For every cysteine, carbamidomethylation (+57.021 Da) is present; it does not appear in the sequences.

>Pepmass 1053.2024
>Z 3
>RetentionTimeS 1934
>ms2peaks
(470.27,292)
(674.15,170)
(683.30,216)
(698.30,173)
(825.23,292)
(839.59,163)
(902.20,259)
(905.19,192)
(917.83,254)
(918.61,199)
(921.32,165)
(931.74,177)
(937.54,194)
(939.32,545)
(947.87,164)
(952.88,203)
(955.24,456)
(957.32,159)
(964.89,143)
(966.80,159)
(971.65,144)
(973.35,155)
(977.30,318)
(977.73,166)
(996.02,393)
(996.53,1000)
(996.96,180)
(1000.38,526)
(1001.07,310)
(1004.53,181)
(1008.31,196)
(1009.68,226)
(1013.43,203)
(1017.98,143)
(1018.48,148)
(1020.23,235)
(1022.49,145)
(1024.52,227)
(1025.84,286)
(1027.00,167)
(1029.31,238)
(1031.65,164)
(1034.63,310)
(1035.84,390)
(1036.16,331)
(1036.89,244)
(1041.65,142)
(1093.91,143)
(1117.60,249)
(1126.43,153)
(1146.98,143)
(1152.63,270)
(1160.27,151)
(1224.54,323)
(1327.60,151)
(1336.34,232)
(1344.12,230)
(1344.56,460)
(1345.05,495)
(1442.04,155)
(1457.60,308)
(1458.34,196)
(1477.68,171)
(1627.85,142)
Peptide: LQLVQKESSSSSHSQHGEDRVATPVPEPK (very likely)
Chemical formula: C133H217N41O48
Calculated monoisotopic mass: 3156.5800 Da
Share of listed intensity explained: 22%
Backbone bonds with an ion: 6 of 28
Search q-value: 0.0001
Order not shown by the fragments: L1-K6, S10-R20, V21-V25, P26-E27, P28-K29
Assignments:
470.27  y4
839.59  b7
902.20  b17-H2O^2+ or y25^3+
937.54  y9
996.53  b9-NH3
1013.43  b9
1160.27  y22^2+
1224.54  y23^2+
1345.05  b25^2+
1457.60  b27^2+

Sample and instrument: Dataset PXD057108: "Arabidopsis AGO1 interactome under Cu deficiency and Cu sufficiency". Taxonomy: Arabidopsis thaliana. The sample: strain: Col-0; material: seedlings; time: 12 days growth; extract: Strep-Tactin affinity purification of TST-AGO1 complexes. Digestion: trypsin. Peptides were fragmented with CID and the spectra were recorded on Orbitrap Fusion. Fragment m/z values are accurate only to about 0.5.